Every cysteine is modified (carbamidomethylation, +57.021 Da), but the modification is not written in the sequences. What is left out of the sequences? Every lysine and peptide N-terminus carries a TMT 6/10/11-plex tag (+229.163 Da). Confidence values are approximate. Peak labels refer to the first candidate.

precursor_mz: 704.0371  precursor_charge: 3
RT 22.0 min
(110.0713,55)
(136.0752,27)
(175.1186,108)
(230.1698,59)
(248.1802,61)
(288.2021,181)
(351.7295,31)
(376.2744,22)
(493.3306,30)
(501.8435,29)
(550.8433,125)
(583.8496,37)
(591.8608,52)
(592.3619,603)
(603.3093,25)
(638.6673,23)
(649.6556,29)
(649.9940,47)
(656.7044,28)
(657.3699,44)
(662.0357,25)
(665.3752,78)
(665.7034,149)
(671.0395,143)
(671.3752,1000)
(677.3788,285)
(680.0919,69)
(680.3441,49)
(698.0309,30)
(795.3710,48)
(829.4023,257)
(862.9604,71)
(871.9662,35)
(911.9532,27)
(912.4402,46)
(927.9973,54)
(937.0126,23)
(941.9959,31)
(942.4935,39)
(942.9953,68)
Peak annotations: y1 at 175.1186 | y2 at 288.2021 | y5 at 603.3093 | y7 at 829.4023 | b4++ at 493.3306 | b5++ at 550.8433 | b11++ at 911.9532 | y8-H3PO4 at 912.4402 | b6-H3PO4++ at 592.3619 | b11-H3PO4++ at 862.9604 | precursor-H3PO4+++ at 671.3752 | precursor-H2O+++ at 698.0309 | tag ion at 230.1698
Best candidate: ELKRDT(ph)PEEGELR 99%
Modifications: phosphorylation on T6
Monoisotopic mass: 2109.0873 Da
Explained intensity: 62%
Bonds covered: 6 of 12
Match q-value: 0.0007
Organism: Danio rerio
Neutral mass: 2109.089 Da
Stretches of unproven order: E1-R4, P7-E8, E9-E11

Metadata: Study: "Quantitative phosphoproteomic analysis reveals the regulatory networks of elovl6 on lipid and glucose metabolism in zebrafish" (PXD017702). The analysed material came from Danio rerio. Liver lysis in 8 M urea, trypsin digestion, TMT labelling and pooling, high-pH reverse-phase fractionation into 6 fractions, IMAC phosphopeptide enrichment; nanoLC (EASY-nLC 1000) Q Exactive Plus DDA, HCD. Experimental condition: material: liver; extract: IMAC phosphopeptide enrichment; tmt mix: wild type and elovl6 knockout livers. The protein sample was treated with trypsin for digestion. Precursors were fragmented using HCD; instrument: Q Exactive Plus.